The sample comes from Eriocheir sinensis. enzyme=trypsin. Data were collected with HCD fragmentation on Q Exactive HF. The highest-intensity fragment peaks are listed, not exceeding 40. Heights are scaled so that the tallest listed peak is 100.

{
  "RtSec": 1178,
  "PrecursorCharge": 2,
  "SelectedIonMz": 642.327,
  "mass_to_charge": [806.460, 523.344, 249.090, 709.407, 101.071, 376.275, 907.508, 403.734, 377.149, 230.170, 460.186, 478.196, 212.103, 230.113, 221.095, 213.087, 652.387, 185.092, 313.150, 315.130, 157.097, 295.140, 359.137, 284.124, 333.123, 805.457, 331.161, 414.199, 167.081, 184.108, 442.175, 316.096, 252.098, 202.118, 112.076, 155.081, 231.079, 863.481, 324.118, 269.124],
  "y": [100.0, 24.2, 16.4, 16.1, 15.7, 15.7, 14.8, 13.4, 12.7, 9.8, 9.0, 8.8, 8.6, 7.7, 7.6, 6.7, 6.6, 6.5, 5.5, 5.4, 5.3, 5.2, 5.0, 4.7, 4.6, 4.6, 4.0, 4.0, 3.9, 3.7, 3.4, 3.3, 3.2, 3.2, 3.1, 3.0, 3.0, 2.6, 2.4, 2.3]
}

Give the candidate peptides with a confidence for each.
1. M(ox)TQTPGEFK(tmt) - 0.99

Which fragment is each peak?
  101.071 imm Q
  155.081 int PG
  185.092 b2-CH4SO
  202.118 int TQ-CO
  212.103 int TQ-H2O
  221.095 a2
  230.113 int TQ
  230.170 cleaved tag
  231.079 b2-H2O
  249.090 b2
  284.124 int PGE
  313.150 b3-CH4SO
  331.161 int TQT
  359.137 b3-H2O
  376.275 y1
  377.149 b3
  403.734 y5(2+)
  414.199 b4-CH4SO
  460.186 b4-H2O
  478.196 b4
  523.344 y2
  652.387 y3
  709.407 y4
  806.460 y5
  907.508 y6

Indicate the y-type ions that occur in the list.
y1, y2, y3, y4, y5 and y6.

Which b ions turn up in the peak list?
b2, b3 and b4.